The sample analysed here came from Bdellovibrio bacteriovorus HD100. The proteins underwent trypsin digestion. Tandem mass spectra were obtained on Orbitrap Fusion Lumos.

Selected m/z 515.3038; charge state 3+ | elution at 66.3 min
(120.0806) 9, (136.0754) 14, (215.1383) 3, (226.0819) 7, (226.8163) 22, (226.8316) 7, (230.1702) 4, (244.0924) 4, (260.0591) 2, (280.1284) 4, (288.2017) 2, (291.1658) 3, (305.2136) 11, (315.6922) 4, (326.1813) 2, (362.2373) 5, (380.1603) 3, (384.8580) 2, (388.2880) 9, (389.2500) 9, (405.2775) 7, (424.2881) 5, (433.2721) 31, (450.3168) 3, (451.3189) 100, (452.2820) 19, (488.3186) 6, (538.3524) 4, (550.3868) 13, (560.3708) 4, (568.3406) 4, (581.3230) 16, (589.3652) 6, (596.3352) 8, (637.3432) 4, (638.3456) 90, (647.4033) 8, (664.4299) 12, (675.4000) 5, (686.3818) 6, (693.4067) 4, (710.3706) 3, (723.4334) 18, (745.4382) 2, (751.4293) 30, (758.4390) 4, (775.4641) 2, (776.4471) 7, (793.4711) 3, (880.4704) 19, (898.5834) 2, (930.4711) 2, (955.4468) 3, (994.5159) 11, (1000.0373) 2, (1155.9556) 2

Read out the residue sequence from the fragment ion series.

With m/z 515.3038 and charge 3+, the precursor has a neutral mass of 1542.890 Da.

y series, C-terminal residue first, counted from water plus a proton (19.018):
y1 451.3189: +432.3011 = K(+304.21)
y2 550.3868: +99.0679 = V
y3 664.4299: +114.0431 = N
y4 793.4711: +129.0412 = E
From: last y ion; to: whole peptide (MH+); difference: 750.43 = a gap that this step does not resolve

The b ions, taken from the N-terminus, build up from a proton (1.007):
b1 452.2820: +451.2747 = F with the terminal +304.21
b2 581.3230: +129.0410 = E
b3 638.3456: +57.0226 = G
b4 751.4293: +113.0837 = L/I
b5 880.4704: +129.0411 = E
b6 994.5159: +114.0455 = N
The gap from the last b ion to the whole peptide (MH+, less water) is 531.37, which corresponds to a gap that could be K(+304.21) + V

So the match is (+304.21)-FEGIENVK(+304.21), and its mass works out to 1542.890 Da. The ladders do not distinguish L from I.

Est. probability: 99%
Peak annotations:
120.0806: F immonium
226.0819: internal-EN-H2O
244.0924: internal-EN
305.2136: intact tag
424.2881: a1
451.3189: y1
452.2820: b1
550.3868: y2
581.3230: b2
638.3456: b3
647.4033: y3-NH3
664.4299: y3
723.4334: a4
751.4293: b4
775.4641: y4-H2O
776.4471: y4-NH3
793.4711: y4
880.4704: b5
994.5159: b6